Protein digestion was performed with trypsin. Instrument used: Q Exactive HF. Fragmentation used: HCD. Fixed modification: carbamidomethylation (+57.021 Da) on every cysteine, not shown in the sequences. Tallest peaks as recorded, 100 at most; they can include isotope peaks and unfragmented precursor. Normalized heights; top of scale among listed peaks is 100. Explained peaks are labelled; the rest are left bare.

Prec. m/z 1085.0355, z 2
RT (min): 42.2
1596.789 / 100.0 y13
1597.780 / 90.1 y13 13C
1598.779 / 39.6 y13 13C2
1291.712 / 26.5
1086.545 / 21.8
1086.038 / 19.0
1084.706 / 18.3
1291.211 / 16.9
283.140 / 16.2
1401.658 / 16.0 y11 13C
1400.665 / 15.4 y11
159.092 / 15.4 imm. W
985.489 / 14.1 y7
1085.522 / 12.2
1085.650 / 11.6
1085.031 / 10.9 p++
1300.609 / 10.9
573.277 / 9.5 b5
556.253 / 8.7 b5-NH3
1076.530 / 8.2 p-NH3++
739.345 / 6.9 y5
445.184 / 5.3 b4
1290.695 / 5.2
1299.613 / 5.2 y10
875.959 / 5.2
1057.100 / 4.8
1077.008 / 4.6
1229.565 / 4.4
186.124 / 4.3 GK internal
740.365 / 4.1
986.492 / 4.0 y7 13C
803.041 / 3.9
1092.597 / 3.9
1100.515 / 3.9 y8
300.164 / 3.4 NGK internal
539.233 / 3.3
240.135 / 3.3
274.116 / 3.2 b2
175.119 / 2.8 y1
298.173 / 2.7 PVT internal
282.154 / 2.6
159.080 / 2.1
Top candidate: WSNGKPVTAQDFVYSWQR
Reliability: 99%
Molecular formula: C100H141N27O28
Theoretical neutral mass: 2168.0439 Da
Intensity explained: 65%
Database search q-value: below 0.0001
Measured neutral mass: 2168.056 Da
Order not shown by the fragments: W1-S2, N3-G4, P6-V7, A9-Q10, F12-V13, Y14-Q17